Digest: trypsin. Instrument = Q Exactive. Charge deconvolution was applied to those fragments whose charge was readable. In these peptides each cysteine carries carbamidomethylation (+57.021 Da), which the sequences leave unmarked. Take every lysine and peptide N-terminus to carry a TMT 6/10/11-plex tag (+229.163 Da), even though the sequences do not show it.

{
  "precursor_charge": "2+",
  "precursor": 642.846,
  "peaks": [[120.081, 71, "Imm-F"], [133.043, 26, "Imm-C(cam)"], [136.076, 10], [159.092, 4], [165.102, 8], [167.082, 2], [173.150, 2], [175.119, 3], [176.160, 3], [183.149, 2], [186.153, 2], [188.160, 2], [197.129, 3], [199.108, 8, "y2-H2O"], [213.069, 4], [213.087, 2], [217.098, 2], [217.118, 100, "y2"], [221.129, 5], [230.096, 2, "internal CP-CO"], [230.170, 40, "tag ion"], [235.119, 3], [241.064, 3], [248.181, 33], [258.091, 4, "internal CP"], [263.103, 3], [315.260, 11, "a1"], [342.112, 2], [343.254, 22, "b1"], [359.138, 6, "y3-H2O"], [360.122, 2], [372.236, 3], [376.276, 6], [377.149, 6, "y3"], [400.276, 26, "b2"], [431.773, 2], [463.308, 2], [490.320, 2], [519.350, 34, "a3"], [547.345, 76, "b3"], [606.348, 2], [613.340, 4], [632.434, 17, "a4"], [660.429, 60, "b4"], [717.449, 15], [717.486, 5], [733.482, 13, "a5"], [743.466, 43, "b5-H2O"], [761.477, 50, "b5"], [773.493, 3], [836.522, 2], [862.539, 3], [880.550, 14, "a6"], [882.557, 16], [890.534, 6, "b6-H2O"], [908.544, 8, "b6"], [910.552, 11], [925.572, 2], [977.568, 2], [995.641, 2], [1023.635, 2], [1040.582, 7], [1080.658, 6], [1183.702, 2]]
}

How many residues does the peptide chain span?
A total of 9 residues.

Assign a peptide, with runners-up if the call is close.
LGFLTFCPT [0.99]

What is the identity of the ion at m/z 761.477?
m/z 761.477 = b5; the first 5 residues (LGFLT), charge 1+.

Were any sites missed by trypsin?
None.

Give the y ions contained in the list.
y2 and y3.

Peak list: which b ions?
b1, b2, b3, b4, b5 and b6.